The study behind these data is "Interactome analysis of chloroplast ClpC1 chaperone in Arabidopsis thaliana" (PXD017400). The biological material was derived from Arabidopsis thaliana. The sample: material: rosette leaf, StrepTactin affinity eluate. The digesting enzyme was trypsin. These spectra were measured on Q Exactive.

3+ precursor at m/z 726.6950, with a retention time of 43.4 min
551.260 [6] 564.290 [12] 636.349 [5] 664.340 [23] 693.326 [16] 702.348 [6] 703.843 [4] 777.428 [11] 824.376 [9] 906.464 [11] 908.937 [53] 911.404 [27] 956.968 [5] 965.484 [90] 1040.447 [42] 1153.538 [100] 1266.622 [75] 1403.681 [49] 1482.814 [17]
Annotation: y9 at 1153.538, y16++ at 965.484, y10 at 1266.622, y15++ at 908.937, y11 at 1403.681, y8 at 1040.447, y7 at 911.404, y5 at 693.326, y4 at 564.290, y6 at 824.376, y11++ at 702.348, y16-NH3++ at 956.968
ID: TFLGQDLHLLESMEFNQR
ID confidence: confident, 99%
Modifications: none
Precursor error: +2.6 ppm
Matched intensity: 86%
Residues the ladder does not order: T1-F2, G4-L7, F15-R18